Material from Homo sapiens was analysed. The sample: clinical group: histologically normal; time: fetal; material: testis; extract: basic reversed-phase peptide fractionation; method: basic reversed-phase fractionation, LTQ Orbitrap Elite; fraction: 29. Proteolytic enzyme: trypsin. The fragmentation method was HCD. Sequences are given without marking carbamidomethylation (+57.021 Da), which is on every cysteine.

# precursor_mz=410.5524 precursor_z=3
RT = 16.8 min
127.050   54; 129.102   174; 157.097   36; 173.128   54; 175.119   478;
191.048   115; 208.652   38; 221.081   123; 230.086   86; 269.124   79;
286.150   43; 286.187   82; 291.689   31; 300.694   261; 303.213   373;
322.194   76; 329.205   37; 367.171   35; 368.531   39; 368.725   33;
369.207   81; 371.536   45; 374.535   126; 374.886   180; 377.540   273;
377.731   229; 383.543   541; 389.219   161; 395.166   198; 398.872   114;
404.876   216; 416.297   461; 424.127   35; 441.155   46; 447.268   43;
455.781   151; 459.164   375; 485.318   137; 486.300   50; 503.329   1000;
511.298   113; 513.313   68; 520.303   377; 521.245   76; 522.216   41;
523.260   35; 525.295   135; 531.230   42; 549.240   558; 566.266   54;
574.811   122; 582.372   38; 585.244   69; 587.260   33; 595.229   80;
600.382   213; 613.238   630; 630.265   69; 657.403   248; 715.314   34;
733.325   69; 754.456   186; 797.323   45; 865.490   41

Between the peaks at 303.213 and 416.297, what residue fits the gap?
Spacing 113.084 -> leucine or isoleucine (L/I), residue mass 113.084.

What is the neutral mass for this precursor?
Take the m/z, subtract 1.00728, multiply what remains by 3, and you get 1228.635 Da.

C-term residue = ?
Residue: arginine (R).

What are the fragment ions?
175.12 y(1) | 303.21 y(2) | 416.30 y(3) | 208.65 y(3)^2+ | 503.33 y(4) | 600.38 y(5) | 300.69 y(5)^2+ | 657.40 y(6) | 329.21 y(6)^2+ | 754.46 y(7) | 377.73 y(7)^2+ | 455.78 y(8)^2+ | 520.30 y(9)^2+ | 191.05 b(1) | 630.27 b(5) | 286.19 y(2)-NH3 | 485.32 y(4)-H2O | 486.30 y(4)-NH3 | 582.37 y(5)-H2O | 291.69 y(5)-H2O^2+ | 368.73 y(7)-H2O^2+ | 447.27 y(8)-NH3^2+ | 511.30 y(9)-H2O^2+ | 459.16 b(3)-NH3 | 230.09 b(3)-NH3^2+ | 566.27 b(5)-CH4SO | 613.24 b(5)-NH3 | 797.32 b(7)-NH3 | 389.22 prec-CH4SO^3+ | 404.88 prec-NH3^3+ | 286.15 internal ER

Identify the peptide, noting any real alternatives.
[Carbamyl]-M[Oxidation]ERPGPSLKR
Confidence in the match: 99%
Runners-up: nothing close

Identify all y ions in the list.
y1, y2, y3, y4, y5, y6, y7, y8 and y9.

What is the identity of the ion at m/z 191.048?
The annotation at m/z 191.048 is b(1), which stands for the first residue (M), charge 1+.

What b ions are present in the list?
b1 and b5.